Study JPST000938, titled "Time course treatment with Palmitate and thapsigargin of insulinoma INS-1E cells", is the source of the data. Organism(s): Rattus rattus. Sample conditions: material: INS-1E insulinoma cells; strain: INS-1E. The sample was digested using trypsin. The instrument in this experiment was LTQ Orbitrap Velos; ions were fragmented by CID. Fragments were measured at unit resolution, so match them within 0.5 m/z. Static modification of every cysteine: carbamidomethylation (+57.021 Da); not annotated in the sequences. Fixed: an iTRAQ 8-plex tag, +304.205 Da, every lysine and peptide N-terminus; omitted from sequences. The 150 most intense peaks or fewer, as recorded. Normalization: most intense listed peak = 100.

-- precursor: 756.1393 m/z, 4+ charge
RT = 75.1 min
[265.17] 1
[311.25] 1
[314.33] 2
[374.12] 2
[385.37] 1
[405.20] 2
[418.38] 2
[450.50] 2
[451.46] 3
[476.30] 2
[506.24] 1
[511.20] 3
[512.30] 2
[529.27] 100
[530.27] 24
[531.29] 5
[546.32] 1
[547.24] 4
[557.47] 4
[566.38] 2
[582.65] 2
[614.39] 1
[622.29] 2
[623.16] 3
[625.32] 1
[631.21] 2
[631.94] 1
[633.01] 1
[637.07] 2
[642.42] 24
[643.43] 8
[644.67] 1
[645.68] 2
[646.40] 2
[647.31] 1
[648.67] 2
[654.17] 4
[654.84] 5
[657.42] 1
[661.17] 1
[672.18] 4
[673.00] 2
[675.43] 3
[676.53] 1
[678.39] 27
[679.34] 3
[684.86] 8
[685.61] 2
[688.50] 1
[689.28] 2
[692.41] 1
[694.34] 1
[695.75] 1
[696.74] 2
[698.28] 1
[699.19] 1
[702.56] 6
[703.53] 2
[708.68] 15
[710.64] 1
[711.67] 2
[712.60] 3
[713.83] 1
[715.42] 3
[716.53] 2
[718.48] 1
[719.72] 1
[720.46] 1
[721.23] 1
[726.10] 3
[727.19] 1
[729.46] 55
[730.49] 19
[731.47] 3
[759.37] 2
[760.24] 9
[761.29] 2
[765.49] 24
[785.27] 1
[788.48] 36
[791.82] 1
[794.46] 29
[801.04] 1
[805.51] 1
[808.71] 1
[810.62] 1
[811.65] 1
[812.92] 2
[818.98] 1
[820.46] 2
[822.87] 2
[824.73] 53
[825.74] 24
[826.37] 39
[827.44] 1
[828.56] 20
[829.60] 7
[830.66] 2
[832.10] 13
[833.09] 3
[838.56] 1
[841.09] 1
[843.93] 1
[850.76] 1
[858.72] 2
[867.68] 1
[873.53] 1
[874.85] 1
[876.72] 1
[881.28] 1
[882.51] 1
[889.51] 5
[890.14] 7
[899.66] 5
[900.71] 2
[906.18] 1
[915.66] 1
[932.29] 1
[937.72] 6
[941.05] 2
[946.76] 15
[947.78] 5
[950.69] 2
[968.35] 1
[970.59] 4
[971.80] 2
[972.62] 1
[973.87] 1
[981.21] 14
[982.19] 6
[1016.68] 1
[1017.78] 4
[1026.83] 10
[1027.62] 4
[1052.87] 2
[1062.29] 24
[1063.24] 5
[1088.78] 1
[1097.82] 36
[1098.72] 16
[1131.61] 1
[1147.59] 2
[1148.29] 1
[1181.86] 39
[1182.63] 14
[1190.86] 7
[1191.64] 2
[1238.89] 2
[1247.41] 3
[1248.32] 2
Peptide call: LQEAPGSFRLDEPFCAAVSIPQER (high, 99%)
Modified residues: only the fixed ones
Calculated monoisotopic mass: 3020.5333 Da
Error: -1.7 ppm
Matched intensity: 52%
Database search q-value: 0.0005
Protein match: von Willebrand factor A domain containing 5B2 (Vwa5b2, D4A7U5)
Order not shown by the fragments: L1-Q2, A4-D11, P13-F14, P21-R24
Marked peaks:
mz,ion
529.27,y4
530.27,y4 M+1
642.42,y5
643.43,y5 M+1
675.43,b3
676.53,b3 M+1
729.46,y6
730.49,y6 M+1
760.24,b11++
824.73,b12++
826.37,y22+++
828.56,y7
829.60,y7 M+1
899.66,y8
946.76,b14++
1026.83,b15++
1062.29,b16++
1097.82,b17++
1181.86,b19-H2O++
1190.86,b19++
1247.41,b20++